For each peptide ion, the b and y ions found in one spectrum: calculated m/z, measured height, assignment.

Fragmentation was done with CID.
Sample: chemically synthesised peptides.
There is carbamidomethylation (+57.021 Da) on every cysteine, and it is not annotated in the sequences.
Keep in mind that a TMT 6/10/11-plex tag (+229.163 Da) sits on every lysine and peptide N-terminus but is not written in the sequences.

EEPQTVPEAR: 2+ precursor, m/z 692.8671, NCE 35
	897.479;999 = y8
	488.255;649 = b2
	1139.578;579 = b8
	913.483;509 = b6
	246.156;360 = y2
	472.251;230 = y4
	359.213;220 = b1
	1026.521;200 = y9
	814.414;170 = b5
	1210.615;100 = b9
	672.367;80 = y6
	571.320;60 = y5
	713.367;60 = b4
	585.308;20 = b3
	800.426;10 = y7
	1010.536;10 = b7

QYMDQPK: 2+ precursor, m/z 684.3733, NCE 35
	652.333;999 = b3
	767.360;470 = b4
	601.387;180 = y3
	473.328;150 = y2
	376.276;140 = y1
	895.418;100 = b5
	1010.518;80 = y6
	521.292;70 = b2
	358.229;60 = b1
	847.455;50 = y5
	716.414;40 = y4
	358.711;20 = y4++
	505.763;20 = y6++
	992.471;20 = b6

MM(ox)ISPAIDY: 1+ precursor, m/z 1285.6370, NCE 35
	1104.563;999 = b8
	989.536;370 = b7
	708.362;360 = b4
	925.434;270 = y8
	621.330;200 = b3
	876.452;160 = b6
	508.246;60 = b2
	578.282;20 = y5
	665.314;20 = y6

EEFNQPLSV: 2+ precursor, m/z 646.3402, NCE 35
	877.425;999 = b5
	415.255;547 = y4
	488.255;301 = b2
	1087.562;178 = b7
	205.118;55 = y2
	749.367;55 = b4
	543.314;41 = y5
	635.324;27 = b3
	657.357;14 = y6
	933.468;14 = y8

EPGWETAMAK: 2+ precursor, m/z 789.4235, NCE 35
	1219.634;999 = y9
	359.213;509 = b1
	750.438;300 = y5
	578.353;230 = y3
	447.313;180 = y2
	879.481;180 = y6
	376.276;160 = y1
	649.390;160 = y4
	610.321;150 = y9++
	828.409;130 = b5
	699.366;90 = b4
	1131.534;90 = b8
	1202.571;90 = b9
	1000.494;70 = b7
	1065.560;70 = y7
	513.287;50 = b3
	929.457;50 = b6
	1122.582;50 = y8
	456.266;20 = b2

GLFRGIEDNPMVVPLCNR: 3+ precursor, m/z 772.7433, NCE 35
	559.314;999 = b8++
	730.382;290 = b11++
	1199.602;270 = y10
	659.329;250 = y5
	616.335;230 = b9++
	829.450;210 = b13++
	779.916;200 = b12++
	664.862;160 = b10++
	758.398;160 = y6
	1085.559;140 = y9
	501.800;110 = b7++
	857.466;100 = y7
	760.467;50 = b5
	722.340;40 = y12++
	988.507;40 = y8
	1071.556;40 = b17++
	352.226;30 = b4++
	703.445;30 = b4
	1231.663;30 = b9
	400.276;20 = b2
	547.344;20 = b3
	562.277;20 = y4
	657.818;20 = y11++
	934.519;20 = b15++
	1117.620;20 = b8
	1314.629;20 = y11
	330.168;10 = y5++
	380.737;10 = b5++
	437.279;10 = b6++
	449.193;10 = y3
	543.283;10 = y9++
	600.305;10 = y10++
	873.551;10 = b6
	958.977;10 = y16++
	1015.519;10 = y17++

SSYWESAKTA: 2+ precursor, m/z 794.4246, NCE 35
	699.377;999 = b8++
	749.901;529 = b9++
	619.398;480 = y4
	706.430;460 = y5
	882.419;380 = b5
	1021.552;290 = y7
	835.472;250 = y6
	753.377;240 = b4
	567.298;200 = b3
	548.361;140 = y3
	969.452;130 = b6
	404.234;120 = b2
	1184.615;120 = y8
	1271.647;120 = y9
	1040.489;90 = b7
	317.202;80 = b1
	636.327;70 = y9++
	592.811;50 = y8++
	1397.747;20 = b8

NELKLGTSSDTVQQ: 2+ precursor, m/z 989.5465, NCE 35
	916.512;999 = b13++
	752.425;729 = b10++
	802.948;300 = b11++
	852.483;170 = b12++
	943.598;130 = b4
	753.422;120 = y12++
	1056.682;90 = b5
	586.340;60 = b3
	922.411;60 = y9
	473.256;50 = b2
	1503.842;50 = b10
	651.395;40 = b8++
	694.911;40 = b9++
	817.944;40 = y13++
	1703.958;40 = b12
	607.879;30 = b7++
	865.390;30 = y8
	1214.751;30 = b7
	1505.837;30 = y12
	1113.703;20 = b6
	1301.783;20 = b8
	1392.753;20 = y11
	344.213;10 = b1
	696.880;10 = y11++
	764.342;10 = y7
	1035.495;10 = y10
	1388.815;10 = b9
	1604.890;10 = b11
	1634.880;10 = y13